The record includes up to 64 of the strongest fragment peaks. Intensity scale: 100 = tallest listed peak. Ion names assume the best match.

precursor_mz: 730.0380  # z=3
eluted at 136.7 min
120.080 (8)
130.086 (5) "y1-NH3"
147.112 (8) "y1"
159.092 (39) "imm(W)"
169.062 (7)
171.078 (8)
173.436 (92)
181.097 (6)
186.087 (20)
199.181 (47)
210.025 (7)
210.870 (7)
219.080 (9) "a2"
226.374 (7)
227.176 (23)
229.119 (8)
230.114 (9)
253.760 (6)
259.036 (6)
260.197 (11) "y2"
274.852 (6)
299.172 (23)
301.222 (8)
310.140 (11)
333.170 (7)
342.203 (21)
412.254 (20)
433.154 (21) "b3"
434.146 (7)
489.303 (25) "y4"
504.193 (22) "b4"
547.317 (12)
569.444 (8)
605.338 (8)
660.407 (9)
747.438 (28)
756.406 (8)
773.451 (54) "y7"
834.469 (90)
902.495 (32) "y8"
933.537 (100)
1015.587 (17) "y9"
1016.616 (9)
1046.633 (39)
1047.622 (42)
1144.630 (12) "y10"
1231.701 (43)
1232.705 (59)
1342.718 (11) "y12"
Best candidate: DMWALQTPTELEGNITQIK - 99%
Mods: none
Cleavages seen: 10 of 18
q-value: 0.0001
Protein match: Intraflagellar transport protein 140 homolog (Ift140, E9PY46)
Residues: 367-385
Organism: Mus musculus
Neutral mass: 2187.092 Da
Likely also present: LIGQIVSSITASLR, 2+, precursor 729.44. Ions: 227.176 = b2; 412.254 = b4; 547.317 = y5; 660.407 = y6; 747.438 = y7; 834.469 = y8; 933.537 = y9; 1231.701 = y12

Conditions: Organism of origin: Mus musculus. Experimental condition: material: testis lysate; treatment: SLX/SLXL1 antibody immunoprecipitation. Digestion protease: trypsin. Dissociation method: HCD.